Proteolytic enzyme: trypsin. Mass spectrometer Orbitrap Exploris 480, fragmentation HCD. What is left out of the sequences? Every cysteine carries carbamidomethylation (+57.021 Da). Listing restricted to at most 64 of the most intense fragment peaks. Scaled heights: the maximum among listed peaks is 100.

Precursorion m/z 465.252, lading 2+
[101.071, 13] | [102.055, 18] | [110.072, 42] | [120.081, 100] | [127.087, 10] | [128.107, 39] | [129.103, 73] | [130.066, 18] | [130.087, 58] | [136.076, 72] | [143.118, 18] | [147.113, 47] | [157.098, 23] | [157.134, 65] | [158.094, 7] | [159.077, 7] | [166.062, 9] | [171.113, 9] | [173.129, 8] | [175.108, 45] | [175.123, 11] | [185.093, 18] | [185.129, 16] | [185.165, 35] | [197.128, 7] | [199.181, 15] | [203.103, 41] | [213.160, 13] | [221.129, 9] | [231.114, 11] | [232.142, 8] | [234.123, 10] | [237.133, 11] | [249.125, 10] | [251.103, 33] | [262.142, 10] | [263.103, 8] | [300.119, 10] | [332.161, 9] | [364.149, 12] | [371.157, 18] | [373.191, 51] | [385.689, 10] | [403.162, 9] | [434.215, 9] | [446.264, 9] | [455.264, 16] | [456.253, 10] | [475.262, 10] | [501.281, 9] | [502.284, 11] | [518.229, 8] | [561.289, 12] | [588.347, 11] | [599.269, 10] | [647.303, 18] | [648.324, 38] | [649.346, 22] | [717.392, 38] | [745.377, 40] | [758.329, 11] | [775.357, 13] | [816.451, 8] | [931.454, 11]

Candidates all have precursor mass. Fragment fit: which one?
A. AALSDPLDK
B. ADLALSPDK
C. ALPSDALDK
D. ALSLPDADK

C: ALPSDALDK.

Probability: 99%
Marked peaks:
y1-H2O	129.103
y1-NH3	130.087
y1	147.113
a2	157.134
b2	185.129
y2	262.142
int. PSD	300.119
int. PSDA	371.157
y7++	373.191
y4	446.264
parent-H2O++	456.253
y5	561.289
int. PSDALD	599.269
y6	648.324
y7	745.377